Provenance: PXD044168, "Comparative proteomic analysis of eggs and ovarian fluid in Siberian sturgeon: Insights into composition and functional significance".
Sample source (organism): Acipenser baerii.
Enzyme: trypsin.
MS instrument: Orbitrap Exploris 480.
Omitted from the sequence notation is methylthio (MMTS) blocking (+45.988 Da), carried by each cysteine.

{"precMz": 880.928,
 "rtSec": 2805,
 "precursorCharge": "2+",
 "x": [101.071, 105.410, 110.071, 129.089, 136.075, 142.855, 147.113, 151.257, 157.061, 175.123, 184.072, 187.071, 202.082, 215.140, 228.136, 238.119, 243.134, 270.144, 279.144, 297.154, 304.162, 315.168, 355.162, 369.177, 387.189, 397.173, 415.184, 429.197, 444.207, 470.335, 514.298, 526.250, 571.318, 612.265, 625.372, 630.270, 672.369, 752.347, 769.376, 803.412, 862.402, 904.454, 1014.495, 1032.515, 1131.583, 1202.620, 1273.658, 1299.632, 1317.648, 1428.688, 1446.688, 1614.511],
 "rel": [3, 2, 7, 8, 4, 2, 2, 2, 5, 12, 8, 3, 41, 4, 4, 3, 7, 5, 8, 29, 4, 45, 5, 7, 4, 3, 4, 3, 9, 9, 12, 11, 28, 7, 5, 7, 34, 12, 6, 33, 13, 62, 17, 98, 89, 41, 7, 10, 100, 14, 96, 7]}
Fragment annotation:
* 304.162 = y2 +ER
* 514.298 = y4 +PL
* 571.318 = y5 +G
* 672.369 = y6 +T
* 803.412 = y7 +M
* 904.454 = y8 +T
* 1032.515 = y9 +Q
* 1131.583 = y10 +V
* 1202.620 = y11 +A
* 1317.648 = y12 +N[Deamidated]
* 1446.688 = y13 +E
* 202.082 = b2 +NS
* 315.168 = b3 +I
* 444.207 = b4 +E
* 630.270 = b6 +N[Deamidated]A
* 1014.495 = y9-18
* 1299.632 = y12-18
* 1428.688 = y13-18
* 184.072 = b2-18
* 297.154 = b3-18
* 612.265 = b6-18
* 187.071 = int(N[Deamidated]A)
* 215.140 = int(IE-28)
* 228.136 = int(VQ)
* 243.134 = int(IE)
* 415.184 = int(EN[Deamidated]AV)
* 429.197 = int(IEN[Deamidated]A)
* 101.071 = Imm-Q
Match: NSIEN[Deamidated]AVQTMTGPLER
Conf.: high
Formula: C72H121N21O28S
Calculated monoisotopic mass: 1759.8411 Da
Explained intensity: 85%
Neutral mass: 1759.841 Da